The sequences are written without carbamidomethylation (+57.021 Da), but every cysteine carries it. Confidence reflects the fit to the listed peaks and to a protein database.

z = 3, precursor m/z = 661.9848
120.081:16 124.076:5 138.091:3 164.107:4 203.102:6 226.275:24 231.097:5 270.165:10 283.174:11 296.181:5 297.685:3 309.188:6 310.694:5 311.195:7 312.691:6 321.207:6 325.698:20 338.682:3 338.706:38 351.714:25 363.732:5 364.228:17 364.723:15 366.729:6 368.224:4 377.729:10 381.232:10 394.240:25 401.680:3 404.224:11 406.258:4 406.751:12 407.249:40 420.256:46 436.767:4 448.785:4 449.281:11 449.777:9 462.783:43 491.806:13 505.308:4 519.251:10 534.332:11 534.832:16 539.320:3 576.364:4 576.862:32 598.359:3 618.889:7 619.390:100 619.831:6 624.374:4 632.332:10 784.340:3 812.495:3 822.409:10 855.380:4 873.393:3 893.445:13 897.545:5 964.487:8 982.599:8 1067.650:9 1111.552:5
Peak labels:
404.224  y4+
519.251  y5+
632.332  y6+
822.409  y7+
893.445  y8+
964.487  y9+
1111.552  y10+
231.097  b2+
873.393  b10+
784.340  b9-H2O+
855.380  b10-H2O+
203.102  a2+
120.081  imm(F)
Candidate: TESGAVDAAAFAAW(+3.99)LDAASR (40%)

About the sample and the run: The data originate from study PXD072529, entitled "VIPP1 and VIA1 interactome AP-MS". The study covers Synechocystis sp. PCC 6803 and Chlamydomonas reinhardtii. Recorded for this sample: extract: co-immunoprecipitation eluate, in-gel trypsin digest. enzyme=trypsin. Fragment ions were generated by HCD.